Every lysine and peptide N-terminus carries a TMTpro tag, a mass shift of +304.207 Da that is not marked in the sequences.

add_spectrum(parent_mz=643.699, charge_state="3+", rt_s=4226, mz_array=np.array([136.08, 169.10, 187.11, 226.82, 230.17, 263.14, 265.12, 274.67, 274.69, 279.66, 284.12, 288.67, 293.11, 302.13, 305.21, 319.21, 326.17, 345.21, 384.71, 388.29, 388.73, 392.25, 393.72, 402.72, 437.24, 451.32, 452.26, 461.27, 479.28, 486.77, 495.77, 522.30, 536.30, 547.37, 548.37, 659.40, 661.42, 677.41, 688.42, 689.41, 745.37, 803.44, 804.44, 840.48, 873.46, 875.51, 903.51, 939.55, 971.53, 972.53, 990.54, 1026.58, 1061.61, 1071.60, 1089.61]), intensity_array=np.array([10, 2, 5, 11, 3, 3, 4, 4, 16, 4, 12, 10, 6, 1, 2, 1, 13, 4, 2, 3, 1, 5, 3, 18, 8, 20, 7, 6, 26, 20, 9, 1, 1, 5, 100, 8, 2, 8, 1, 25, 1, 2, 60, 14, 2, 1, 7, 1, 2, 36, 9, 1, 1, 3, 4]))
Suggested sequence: SSPLDVSVYEPK (prob. 99%)
Modifications: only the fixed ones | Elemental formula: C75[13C]14H143N15[15N]4O27 | Backbone bonds with an ion: 10 of 11 | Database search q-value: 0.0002 | Precursor neutral mass: 1928.075 Da
What each peak is:
- 548.37: y2+
- 804.44: b5+
- 972.53: b7-H2O+
- 479.28: b2+
- 689.41: b4+
- 451.32: y1+
- 274.69: y2++
- 840.48: y4+
- 326.17: PLD internal
- 284.12: DVS-H2O internal
- 136.08: immonium Y
- 990.54: b7+
- 659.40: y3-H2O+
- 677.41: y3+
- 903.51: b6+
- 293.11: YE internal
- 461.27: b2-H2O+
- 187.11: VS internal
- 392.25: b1+
- 1089.61: b8+
- 265.12: YE-CO internal
- 1071.60: b8-H2O+
- 263.14: VY internal
- 661.42: a4+
- 305.21: intact tag
- 169.10: VS-H2O internal
- 1026.58: y6+
- 302.13: DVS internal
- 875.51: a6+
- 1061.61: a8+
- 939.55: y5+

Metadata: The digestion used trypsin. Acquisition was done on Orbitrap Fusion Lumos.